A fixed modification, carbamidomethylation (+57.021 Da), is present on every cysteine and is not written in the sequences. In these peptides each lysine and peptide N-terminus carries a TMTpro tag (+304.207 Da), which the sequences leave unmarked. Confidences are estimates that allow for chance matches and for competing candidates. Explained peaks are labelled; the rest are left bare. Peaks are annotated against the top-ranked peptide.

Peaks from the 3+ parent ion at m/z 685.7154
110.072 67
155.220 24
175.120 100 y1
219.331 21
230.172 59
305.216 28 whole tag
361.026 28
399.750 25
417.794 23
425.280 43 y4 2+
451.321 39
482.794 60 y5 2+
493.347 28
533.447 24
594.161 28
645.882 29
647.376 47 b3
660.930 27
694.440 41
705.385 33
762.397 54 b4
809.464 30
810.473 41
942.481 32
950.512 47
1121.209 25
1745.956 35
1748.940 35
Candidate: NLDDTIDDEKLR (prob. 0.90)
Formula: C75[13C]14H149N19[15N]4O31; Bond coverage: 5 of 11; Protein match: Polyadenylate-binding protein (Pabpc4, Q6PHQ9); Precursor neutral mass: 2054.124 Da; Residues whose order the peaks leave open: N1-D3, T5-D7, E9-L11

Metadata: Species of origin: Mus musculus. The sample: material: medial prefrontal cortex. Digestion protease: trypsin. What were the spectra measured on? Orbitrap Fusion Lumos.